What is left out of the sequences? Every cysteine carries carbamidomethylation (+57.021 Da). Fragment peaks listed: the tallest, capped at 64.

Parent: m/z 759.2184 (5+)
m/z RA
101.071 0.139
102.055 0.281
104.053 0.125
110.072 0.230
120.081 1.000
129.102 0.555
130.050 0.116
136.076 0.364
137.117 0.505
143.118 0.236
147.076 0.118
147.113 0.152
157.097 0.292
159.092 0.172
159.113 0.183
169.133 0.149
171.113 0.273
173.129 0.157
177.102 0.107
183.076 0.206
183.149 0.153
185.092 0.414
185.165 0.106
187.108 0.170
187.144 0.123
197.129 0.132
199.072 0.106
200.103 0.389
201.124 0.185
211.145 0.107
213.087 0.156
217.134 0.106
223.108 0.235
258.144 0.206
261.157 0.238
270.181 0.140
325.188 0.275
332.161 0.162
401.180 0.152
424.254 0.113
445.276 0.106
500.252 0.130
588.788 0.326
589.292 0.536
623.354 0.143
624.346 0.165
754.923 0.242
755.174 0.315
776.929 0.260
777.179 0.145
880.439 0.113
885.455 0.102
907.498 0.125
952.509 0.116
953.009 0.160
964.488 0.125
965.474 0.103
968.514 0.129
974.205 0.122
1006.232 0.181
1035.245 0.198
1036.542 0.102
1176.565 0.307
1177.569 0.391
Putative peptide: SPFSVAVSPSLDLSKIKVSGLGEKVDVGKDQEFTVK selected as M+1
Conf.: 60%
Observed mass: 3791.056 Da (M+1 peak)
Matched peaks:
Imm-F	120.08
y1-H2O+	129.10
b6+	589.29
b2+	185.09
a2+	157.10
Imm-E	102.06
SVA internal	258.14
y29+++	1035.25
y28+++	1006.23
b3+	332.16
b4-H2O+	401.18
y1+	147.11
VAV internal	270.18
Imm-Q	101.07
b5-H2O+	500.25
y18++	968.51

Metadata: Source species: Homo sapiens. Cleaved with trypsin. Peptide fragmentation: HCD.